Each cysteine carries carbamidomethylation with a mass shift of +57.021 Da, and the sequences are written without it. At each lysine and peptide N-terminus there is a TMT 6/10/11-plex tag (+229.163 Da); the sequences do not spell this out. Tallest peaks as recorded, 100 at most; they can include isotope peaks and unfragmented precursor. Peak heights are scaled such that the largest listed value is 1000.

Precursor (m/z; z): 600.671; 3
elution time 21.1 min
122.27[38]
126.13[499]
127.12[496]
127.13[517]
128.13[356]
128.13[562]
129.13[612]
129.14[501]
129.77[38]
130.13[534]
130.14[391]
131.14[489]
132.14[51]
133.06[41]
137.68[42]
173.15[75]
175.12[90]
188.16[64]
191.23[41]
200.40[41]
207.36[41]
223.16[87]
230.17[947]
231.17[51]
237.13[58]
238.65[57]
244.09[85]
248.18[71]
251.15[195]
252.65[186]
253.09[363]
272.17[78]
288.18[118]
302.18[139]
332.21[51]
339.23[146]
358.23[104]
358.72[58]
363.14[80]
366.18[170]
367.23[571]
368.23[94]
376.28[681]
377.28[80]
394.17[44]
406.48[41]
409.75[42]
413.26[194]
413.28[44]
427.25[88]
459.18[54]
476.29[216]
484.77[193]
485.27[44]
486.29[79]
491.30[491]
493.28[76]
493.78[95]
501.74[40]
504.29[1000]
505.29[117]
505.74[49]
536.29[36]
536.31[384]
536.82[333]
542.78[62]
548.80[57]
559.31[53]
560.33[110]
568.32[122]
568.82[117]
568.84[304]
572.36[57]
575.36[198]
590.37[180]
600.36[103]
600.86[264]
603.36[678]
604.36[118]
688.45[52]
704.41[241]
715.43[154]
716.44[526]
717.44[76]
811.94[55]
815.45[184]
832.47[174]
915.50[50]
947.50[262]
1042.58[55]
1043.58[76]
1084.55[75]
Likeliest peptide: HHVLHDQNVDK
Chance of being right: 0.99
Molecular formula: C73[13C]8H128N22[15N]2O22 | Monoisotopic mass: 1798.9844 Da | Bond coverage: 10 of 10 | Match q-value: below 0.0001 | Protein: 2-oxoglutarate dehydrogenase complex component E1 (Ogdh, Q60597) | Position in protein: 687-697 | Protein's organism: Mus musculus | Observed mass: 1798.991 Da | Residues whose order the peaks leave open: none
Peak assignments: y1 at 376.28, y2 at 491.30, y3 at 590.37, y4 at 704.41, y5 at 832.47, y6 at 947.50, y7 at 1084.55, y7++ at 542.78, b1 at 367.23, b2 at 504.29, b2++ at 252.65, b3 at 603.36, b3++ at 302.18, b4 at 716.44, b4++ at 358.72, b5++ at 427.25, b6++ at 484.77, b7++ at 548.80, y3-H2O at 572.36, y5-NH3 at 815.45, a1 at 339.23, a2 at 476.29, a3 at 575.36, a4 at 688.45, int(LH-CO) at 223.16, int(HV) at 237.13, int(DQ) at 244.09, int(LH) at 251.15, int(HD) at 253.09, int(LHD) at 366.18, whole tag at 230.17, reporter ion at 126.13, reporter ion at 127.12, reporter ion at 127.13, reporter ion at 128.13, reporter ion at 128.13, reporter ion at 129.13, reporter ion at 129.14, reporter ion at 130.13, reporter ion at 130.14, reporter ion at 131.14, reporter ion M+1 at 132.14, whole tag M+1 at 231.17, b1 M+1 at 368.23, y1 M+1 at 377.28, b6++ M+1 at 485.27, b2 M+1 at 505.29, b3 M+1 at 604.36, b4 M+1 at 717.44

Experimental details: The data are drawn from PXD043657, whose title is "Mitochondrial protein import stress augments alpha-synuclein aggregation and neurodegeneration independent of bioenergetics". This sample is of Mus musculus origin. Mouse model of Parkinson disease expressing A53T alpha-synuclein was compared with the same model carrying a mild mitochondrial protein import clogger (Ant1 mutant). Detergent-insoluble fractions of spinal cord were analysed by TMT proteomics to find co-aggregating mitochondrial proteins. Experimental condition: material: spinal cord, Triton X-100 insoluble fraction; extract: 0.5% Triton X-100 insoluble fraction. Enzymatic digestion was performed using trypsin. The mass spectrometer used for acquisition was Orbitrap Fusion Lumos.